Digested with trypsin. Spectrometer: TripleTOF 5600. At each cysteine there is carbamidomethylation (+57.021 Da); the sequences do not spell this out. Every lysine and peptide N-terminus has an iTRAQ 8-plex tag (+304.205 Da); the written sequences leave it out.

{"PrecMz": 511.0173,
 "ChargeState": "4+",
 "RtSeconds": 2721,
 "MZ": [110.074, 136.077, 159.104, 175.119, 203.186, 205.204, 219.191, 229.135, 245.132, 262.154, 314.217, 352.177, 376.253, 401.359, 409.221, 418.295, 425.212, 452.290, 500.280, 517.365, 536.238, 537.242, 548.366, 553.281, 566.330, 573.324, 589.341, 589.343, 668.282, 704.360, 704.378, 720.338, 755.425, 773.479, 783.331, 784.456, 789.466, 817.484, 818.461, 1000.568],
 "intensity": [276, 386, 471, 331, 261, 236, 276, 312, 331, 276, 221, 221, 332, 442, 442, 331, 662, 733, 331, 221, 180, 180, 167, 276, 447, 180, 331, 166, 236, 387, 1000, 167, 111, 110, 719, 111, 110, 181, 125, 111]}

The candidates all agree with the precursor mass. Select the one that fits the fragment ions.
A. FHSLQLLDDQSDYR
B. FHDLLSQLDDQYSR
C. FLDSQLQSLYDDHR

B (FHDLLSQLDDQYSR). The matched b and y ions number 4 for A, 9 for B and 1 for C.

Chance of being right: 90%
Fragment matches: y6 783.33 | y3 425.21 | b4^2+ 409.22 | b3 704.36 | Imm-Y 136.08 | y1 175.12 | b6-H2O^2+ 500.28 | b2 589.34 | y2 262.15 | y4 553.28 | y4-NH3 536.24 | b7^2+ 573.32